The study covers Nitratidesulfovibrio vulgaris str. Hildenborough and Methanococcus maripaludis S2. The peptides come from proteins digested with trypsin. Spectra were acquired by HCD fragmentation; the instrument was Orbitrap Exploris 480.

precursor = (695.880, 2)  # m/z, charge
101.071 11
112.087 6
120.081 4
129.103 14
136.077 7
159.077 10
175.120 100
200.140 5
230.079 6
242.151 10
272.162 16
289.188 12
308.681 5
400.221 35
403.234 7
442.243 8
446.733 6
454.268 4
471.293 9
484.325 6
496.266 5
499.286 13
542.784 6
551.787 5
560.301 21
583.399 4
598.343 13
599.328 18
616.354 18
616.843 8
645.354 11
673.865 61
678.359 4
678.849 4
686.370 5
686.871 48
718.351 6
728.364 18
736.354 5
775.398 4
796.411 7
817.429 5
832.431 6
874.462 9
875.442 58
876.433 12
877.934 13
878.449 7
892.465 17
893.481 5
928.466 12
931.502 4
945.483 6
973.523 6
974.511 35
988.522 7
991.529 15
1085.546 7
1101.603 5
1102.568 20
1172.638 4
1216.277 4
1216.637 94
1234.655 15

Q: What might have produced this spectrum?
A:
1. TGLQVFEGRLDR - very strong

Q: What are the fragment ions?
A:
m/z 175.120: y1
m/z 403.234: y3
m/z 616.354: y5
m/z 892.465: y7
m/z 446.733: y7²⁺
m/z 991.529: y8
m/z 496.266: y8²⁺
m/z 560.301: y9²⁺
m/z 616.843: y10²⁺
m/z 645.354: y11²⁺
m/z 159.077: b2
m/z 272.162: b3
m/z 400.221: b4
m/z 499.286: b5
m/z 775.398: b7
m/z 832.431: b8
m/z 988.522: b9
m/z 1101.603: b10
m/z 1216.637: b11
m/z 598.343: y5-H2O
m/z 599.328: y5-NH3
m/z 728.364: y6-NH3
m/z 874.462: y7-H2O
m/z 875.442: y7-NH3
m/z 973.523: y8-H2O
m/z 974.511: y8-NH3
m/z 1102.568: y9-NH3
m/z 551.787: y9-NH3²⁺
m/z 542.784: b10-NH3²⁺
m/z 471.293: a5
m/z 686.871: precursor-H2O²⁺
m/z 242.151: internal LQ
m/z 442.243: internal GRLD
m/z 101.071: imm Q
m/z 112.087: imm R-NH3
m/z 120.081: imm F

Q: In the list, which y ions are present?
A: y1, y3, y5, y7, y8, y9, y10 and y11.

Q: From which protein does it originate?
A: Lipoprotein, putative (DVU_3352, Q725S2, Nitratidesulfovibrio vulgaris), residues 74 to 85.

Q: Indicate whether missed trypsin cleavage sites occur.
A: Cleavage was missed after R9, for a total of 1.